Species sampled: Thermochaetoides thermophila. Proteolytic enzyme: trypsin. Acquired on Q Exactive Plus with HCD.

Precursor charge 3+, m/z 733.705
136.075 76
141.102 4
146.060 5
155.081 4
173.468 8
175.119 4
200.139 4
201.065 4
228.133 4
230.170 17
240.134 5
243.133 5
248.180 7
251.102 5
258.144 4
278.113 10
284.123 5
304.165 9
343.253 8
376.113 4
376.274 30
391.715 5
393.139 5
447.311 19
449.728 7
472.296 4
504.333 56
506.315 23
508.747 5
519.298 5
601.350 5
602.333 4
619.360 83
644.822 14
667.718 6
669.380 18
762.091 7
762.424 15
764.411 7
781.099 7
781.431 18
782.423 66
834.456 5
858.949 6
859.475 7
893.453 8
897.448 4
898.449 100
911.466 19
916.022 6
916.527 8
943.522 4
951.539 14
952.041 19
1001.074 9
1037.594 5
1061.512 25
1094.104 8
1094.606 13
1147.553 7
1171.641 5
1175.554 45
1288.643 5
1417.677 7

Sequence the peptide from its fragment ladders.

For the precursor at m/z 733.705 in charge state 3+, the neutral mass is 2198.093 Da.

From a start of water plus a proton (19.018), the y ions read from the C-terminal end:
y1 376.274: +357.256 = K(+229.16)
y2 447.311: +71.037 = A
y3 504.333: +57.022 = G
y4 619.360: +115.027 = perhaps D
y5 782.423: +163.063 = Y
y6 911.466: +129.043 = E
From the final y ion to the full peptide (MH+): 1287.63 = unidentified residues

With a proton (1.007) as the starting point, the b ladder from the N-terminus reads:
b1 343.253: +342.246 = L/I with the terminal +229.16
b2 506.315: +163.062 = Y
b3 669.380: +163.065 = Y
b5 898.449: +229.069 = a gap consistent with D + N
b6 1061.512: +163.063 = Y
b7 1175.554: +114.042 = N
b8 1288.643: +113.089 = L/I
b9 1417.677: +129.034 = E

Sequence with mass gaps: [TMT6plex]-LYY<229.069>YNLEY<115.027>GAK[TMT6plex]. Any L could be I.

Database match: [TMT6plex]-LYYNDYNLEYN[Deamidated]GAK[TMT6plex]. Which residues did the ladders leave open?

The gap of 229.069 is ND, calculated 229.070.
The gap of 115.027 is N[Deamidated], calculated 115.027.
Calculated mass 2198.094 Da; observed 2198.093 Da.

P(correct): 99%
Assignments: 376.274 y1+, 447.311 y2+, 504.333 y3+, 619.360 y4+, 782.423 y5+, 391.715 y5++, 911.466 y6+, 343.253 b1+, 506.315 b2+, 669.380 b3+, 898.449 b5+, 1061.512 b6+, 1175.554 b7+, 1288.643 b8+, 1417.677 b9+, 601.350 y4-H2O+, 602.333 y4-NH3+, 893.453 y6-H2O+, 1147.553 a7+, 200.139 internal NL-CO, 228.133 internal NL, 243.133 internal LE, 278.113 internal YN, 393.139 internal YND, 136.075 imm Y, 230.170 tag ion